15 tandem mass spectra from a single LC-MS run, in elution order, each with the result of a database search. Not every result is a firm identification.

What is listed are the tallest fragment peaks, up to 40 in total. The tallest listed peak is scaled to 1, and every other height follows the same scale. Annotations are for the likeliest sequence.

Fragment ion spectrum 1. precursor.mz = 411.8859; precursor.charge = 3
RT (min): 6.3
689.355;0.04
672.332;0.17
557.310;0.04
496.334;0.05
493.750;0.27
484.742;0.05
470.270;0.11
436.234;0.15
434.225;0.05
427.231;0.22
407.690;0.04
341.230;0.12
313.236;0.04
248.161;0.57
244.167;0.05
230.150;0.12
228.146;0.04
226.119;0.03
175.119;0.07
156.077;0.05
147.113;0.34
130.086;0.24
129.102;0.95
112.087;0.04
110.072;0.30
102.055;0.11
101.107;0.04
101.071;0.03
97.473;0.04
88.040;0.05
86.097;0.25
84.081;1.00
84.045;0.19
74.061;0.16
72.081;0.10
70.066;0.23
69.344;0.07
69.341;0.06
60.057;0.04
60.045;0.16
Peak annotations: none
Suggested sequence: no confident match

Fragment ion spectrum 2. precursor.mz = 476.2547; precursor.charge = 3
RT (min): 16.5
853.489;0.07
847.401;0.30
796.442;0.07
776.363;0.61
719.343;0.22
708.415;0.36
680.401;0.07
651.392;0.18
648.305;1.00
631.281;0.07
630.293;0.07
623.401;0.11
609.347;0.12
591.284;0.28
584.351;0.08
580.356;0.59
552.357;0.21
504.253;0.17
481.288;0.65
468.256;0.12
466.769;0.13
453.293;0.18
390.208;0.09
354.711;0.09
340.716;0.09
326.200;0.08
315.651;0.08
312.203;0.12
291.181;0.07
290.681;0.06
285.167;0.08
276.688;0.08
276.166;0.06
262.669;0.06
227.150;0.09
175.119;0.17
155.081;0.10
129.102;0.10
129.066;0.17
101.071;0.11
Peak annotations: none
Suggested sequence: unidentified

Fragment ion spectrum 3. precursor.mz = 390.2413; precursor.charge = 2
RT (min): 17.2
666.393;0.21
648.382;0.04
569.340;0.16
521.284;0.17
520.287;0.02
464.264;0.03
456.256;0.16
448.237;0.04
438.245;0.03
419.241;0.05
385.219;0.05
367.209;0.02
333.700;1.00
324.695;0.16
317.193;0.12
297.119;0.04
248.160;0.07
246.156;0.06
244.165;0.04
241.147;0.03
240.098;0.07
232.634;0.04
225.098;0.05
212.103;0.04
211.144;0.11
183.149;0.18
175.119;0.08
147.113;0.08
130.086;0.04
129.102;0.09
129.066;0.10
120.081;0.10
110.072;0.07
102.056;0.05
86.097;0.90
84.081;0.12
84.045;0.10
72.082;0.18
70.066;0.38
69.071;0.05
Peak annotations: 147.11 y1 +K, 248.16 y2 +T, 385.22 y3 +H, 456.26 y4 +A, 569.34 y5 +L, 666.39 y6 +P, 333.70 y6(2+), 211.14 b2 +IP, 317.19 b6(2+), 129.10 y1-H2O, 130.09 y1-NH3, 367.21 y3-H2O, 438.25 y4-H2O, 648.38 y6-H2O, 324.70 y6-H2O(2+), 183.15 a2, 419.24 int(PLAH), 520.29 int(PLAHT), 70.07 imm(P), 84.08 imm(K-NH3), 86.10 imm(L/I), 110.07 imm(H)
Suggested sequence: IPLAHTK
Reliability: 0.98

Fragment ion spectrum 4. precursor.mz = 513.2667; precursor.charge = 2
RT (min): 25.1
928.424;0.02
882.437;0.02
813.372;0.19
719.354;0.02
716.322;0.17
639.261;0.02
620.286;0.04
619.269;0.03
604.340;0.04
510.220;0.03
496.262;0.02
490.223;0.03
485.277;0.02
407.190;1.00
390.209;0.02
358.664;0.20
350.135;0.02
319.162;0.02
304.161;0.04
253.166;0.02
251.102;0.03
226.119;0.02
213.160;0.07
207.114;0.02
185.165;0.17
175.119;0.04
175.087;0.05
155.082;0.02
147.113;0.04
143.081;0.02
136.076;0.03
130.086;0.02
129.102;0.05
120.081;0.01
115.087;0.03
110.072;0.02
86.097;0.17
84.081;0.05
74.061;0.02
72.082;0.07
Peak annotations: 175.12 y1 +R, 304.16 y2 +E, 490.22 y4 +GE, 619.27 y5 +E, 716.32 y6 +P, 358.66 y6(2+), 813.37 y7 +P, 407.19 y7(2+), 213.16 b2 +IV, 185.17 a2, 510.22 int(PPEGE), 639.26 int(PPEGEE), 72.08 imm(V), 86.10 imm(L/I)
Suggested sequence: IVPPEGEER
Reliability: 0.95
Protein match: Polyphosphate kinase (ppk, A0ABX6EDZ2)

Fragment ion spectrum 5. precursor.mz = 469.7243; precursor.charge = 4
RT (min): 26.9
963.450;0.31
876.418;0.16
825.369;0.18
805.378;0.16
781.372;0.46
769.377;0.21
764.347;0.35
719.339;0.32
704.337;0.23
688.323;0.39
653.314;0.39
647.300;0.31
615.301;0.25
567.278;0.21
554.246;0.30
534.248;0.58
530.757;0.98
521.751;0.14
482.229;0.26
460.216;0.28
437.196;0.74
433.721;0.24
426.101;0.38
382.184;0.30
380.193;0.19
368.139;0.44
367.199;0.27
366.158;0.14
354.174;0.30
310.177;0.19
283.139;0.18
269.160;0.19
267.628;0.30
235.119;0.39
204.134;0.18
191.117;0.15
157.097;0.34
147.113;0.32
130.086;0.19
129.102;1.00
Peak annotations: none
Suggested sequence: no reliable match

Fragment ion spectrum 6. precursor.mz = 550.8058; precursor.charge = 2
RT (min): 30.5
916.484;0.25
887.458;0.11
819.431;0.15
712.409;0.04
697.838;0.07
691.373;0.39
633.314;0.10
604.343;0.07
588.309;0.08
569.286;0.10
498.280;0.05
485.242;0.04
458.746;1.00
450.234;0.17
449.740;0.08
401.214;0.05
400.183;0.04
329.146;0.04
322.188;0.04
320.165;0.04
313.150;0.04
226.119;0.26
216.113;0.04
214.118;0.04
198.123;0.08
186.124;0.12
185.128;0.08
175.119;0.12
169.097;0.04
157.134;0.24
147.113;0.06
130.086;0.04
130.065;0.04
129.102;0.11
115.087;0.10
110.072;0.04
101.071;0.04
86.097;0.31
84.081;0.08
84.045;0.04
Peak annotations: 175.12 y1 +R, 604.34 y5, 691.37 y6 +S, 819.43 y7 +Q, 916.48 y8 +P, 458.75 y8(2+), 185.13 b2 +AL, 401.21 y7-H2O(2+), 449.74 y8-H2O(2+), 450.23 y8-NH3(2+), 157.13 a2, 198.12 int(PQ-CO), 226.12 int(PQ), 313.15 int(PQS), 400.18 int(PQSS), 84.05 imm(Q-NH3), 86.10 imm(L/I), 101.07 imm(Q)
Suggested sequence: ALPQSSQITR
Reliability: 0.90

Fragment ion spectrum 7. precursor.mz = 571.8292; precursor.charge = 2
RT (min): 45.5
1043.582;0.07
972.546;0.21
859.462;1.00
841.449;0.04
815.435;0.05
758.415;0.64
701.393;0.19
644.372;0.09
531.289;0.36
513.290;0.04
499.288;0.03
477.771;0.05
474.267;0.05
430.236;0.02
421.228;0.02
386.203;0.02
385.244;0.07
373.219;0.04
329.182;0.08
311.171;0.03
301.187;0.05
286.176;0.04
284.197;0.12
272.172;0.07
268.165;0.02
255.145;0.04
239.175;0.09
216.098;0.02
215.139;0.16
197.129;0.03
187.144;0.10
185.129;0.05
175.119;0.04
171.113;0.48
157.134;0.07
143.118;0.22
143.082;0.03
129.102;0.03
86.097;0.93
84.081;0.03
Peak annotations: none
Suggested sequence: no confident match

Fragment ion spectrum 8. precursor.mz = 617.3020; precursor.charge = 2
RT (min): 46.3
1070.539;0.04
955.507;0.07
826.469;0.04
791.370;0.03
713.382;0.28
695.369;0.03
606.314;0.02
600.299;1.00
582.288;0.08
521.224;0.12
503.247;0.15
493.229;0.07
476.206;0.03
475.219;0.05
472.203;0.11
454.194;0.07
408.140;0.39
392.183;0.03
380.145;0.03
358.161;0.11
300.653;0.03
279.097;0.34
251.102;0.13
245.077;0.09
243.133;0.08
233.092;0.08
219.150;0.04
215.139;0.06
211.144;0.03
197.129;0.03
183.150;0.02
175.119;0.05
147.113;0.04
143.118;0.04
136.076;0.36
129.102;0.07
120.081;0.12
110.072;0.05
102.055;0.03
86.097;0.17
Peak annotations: none
Suggested sequence: unidentified

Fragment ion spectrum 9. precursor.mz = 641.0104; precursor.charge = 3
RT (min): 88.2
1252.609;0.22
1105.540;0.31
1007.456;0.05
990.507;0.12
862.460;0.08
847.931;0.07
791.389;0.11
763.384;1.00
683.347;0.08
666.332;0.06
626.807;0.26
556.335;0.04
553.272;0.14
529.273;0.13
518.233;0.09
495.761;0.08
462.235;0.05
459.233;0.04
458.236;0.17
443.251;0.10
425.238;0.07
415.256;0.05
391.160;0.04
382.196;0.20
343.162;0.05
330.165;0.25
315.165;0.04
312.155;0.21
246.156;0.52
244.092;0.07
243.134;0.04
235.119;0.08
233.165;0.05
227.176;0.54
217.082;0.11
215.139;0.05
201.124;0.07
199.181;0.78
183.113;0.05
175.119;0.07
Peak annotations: none
Suggested sequence: none found

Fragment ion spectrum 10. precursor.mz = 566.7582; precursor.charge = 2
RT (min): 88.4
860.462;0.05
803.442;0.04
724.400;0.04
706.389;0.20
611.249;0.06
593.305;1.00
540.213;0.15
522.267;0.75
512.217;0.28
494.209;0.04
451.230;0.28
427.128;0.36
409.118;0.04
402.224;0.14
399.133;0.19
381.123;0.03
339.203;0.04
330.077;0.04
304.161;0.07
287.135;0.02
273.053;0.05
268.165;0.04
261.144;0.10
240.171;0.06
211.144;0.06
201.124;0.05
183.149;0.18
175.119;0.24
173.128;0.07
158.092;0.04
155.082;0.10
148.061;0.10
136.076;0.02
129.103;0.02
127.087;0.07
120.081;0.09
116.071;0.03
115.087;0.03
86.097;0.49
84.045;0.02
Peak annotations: none
Suggested sequence: unassigned

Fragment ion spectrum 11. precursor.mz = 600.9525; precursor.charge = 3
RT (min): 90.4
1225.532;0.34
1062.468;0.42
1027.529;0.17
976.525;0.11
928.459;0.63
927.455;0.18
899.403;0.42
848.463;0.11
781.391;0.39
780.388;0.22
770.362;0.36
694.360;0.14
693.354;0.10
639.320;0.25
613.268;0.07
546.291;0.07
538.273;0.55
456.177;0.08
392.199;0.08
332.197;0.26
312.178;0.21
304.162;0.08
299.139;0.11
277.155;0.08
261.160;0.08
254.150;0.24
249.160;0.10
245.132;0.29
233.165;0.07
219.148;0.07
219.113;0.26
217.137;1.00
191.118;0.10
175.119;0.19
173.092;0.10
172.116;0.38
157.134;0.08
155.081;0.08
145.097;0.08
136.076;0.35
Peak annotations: none
Suggested sequence: none found

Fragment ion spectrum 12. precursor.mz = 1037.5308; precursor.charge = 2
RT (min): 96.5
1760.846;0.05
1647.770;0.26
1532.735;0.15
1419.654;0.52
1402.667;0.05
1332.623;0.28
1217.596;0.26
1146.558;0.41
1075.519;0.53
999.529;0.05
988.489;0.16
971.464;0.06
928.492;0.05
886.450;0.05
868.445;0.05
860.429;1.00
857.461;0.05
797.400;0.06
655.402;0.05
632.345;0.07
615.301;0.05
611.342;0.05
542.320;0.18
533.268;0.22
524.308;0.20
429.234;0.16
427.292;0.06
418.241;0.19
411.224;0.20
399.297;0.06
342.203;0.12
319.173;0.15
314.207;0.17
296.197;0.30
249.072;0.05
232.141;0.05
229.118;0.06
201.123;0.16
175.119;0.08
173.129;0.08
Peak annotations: none
Suggested sequence: unknown

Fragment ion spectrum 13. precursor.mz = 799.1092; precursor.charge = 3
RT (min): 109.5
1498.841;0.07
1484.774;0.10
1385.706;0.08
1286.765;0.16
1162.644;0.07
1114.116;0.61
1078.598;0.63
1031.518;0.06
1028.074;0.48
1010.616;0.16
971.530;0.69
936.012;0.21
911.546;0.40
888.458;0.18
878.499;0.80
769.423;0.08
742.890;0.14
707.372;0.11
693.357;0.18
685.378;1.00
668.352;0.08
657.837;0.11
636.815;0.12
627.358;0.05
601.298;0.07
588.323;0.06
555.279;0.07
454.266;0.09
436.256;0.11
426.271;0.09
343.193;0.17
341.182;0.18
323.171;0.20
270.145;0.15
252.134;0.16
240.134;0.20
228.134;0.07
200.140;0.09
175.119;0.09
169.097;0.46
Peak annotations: none
Suggested sequence: no reliable match

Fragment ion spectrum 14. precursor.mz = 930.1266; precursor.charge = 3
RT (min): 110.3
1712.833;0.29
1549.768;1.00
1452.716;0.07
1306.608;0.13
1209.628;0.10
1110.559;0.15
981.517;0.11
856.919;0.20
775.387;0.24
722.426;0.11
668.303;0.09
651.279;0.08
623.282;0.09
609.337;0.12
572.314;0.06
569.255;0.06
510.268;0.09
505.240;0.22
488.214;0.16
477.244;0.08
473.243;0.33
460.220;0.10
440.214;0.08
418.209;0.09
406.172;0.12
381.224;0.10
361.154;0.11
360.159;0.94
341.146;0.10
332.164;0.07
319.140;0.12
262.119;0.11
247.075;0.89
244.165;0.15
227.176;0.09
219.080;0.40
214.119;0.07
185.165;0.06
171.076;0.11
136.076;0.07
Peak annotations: none
Suggested sequence: no confident match

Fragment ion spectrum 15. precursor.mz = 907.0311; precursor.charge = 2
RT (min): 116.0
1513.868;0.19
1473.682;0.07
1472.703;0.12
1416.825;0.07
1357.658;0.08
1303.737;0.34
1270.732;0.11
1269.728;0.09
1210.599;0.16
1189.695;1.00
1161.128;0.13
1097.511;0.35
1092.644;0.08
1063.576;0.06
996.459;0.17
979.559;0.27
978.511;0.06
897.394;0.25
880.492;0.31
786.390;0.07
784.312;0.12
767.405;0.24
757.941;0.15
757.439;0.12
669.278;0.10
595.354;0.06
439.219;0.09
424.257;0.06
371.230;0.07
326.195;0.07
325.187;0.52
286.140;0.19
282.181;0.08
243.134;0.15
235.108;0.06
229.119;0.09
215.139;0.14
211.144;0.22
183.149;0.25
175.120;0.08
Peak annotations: none
Suggested sequence: unassigned

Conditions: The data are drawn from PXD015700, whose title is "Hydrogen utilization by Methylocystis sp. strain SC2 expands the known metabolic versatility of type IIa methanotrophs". Sampled organism(s): Methylocystis hydrogenophila. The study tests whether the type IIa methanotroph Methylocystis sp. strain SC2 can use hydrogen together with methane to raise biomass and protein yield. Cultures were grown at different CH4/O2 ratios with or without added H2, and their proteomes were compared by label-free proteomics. Recorded for this sample: strain: SC2; material: cells. enzyme=trypsin. The peptides were measured on Q Exactive.